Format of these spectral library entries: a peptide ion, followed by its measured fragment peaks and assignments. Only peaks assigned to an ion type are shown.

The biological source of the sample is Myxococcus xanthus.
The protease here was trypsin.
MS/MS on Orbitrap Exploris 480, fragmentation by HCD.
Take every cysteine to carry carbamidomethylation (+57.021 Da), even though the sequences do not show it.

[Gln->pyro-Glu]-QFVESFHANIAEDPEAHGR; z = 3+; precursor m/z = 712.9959
316.115 8 internal AED
330.182 8 a3+
333.670 96 y6++
358.177 22 b3+
369.198 11 y3+
391.183 17 y7++
440.236 31 y4+
487.221 7 b4+
569.276 17 y5+
578.775 10 b10++
666.332 100 y6+
708.837 10 y13++
781.358 25 y7+
825.887 11 y15++
826.387 12 y15++ isotope
858.387 7 b7+
881.410 7 y16-H2O++
890.409 16 y16++
910.401 31 y8+
929.408 11 b8+
981.434 23 y9+
1043.455 42 b9+
1156.541 31 b10+
1227.587 14 b11+
1471.645 18 b13+
Match confidence: confident